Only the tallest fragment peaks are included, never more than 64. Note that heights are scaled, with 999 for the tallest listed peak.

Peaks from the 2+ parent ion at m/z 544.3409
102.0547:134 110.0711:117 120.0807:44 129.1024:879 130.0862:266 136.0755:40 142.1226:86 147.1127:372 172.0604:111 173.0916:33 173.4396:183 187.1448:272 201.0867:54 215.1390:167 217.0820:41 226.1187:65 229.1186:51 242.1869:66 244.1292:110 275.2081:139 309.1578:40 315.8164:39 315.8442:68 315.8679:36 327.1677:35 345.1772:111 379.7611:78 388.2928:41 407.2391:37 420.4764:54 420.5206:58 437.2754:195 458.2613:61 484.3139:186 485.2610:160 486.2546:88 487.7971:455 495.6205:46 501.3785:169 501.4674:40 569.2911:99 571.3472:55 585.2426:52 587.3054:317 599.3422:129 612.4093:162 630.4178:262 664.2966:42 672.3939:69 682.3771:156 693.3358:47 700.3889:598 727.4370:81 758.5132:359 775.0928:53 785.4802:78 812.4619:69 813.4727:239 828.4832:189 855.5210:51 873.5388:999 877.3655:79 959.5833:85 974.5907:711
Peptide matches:
1. ITDKELLKK: 99%
Precursor error: +2.2 ppm | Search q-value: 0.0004 | Source protein: Ankyrin repeat and KH domain-containing protein 1 (ANKHD1, Q8IWZ3) | Species: Homo sapiens | Precursor neutral mass: 1086.667 Da | Order taken from the database: none
Peak labels: 873.5388: y7, 129.1024: y1-18, 974.5907: y8, 700.3889: b6, 487.7971: y8^2, 147.1127: y1, 758.5132: y6, 587.3054: b5, 187.1448: a2, 130.0862: y1-17, 630.4178: y5, 813.4727: b7, 437.2754: y7^2, 484.3139: KELL internal, 501.3785: y4, 215.1390: b2, 612.4093: y5-18, 682.3771: b6-18, 275.2081: y2, 102.0547: E immonium, 345.1772: TDK internal, 244.1292: DK internal, 569.2911: b5-18, 486.2546: DKEL internal, 785.4802: a7, 379.7611: y6^2, 672.3939: a6, 242.1869: LK internal, 458.2613: b4, 388.2928: y3, 217.0820: TD internal, 407.2391: b7^2, 327.1677: TDK-18 internal

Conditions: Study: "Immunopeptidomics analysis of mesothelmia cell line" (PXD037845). Sample source (organism): Homo sapiens. The experiment did not involve protease digestion of the sample. The data come from Orbitrap Fusion.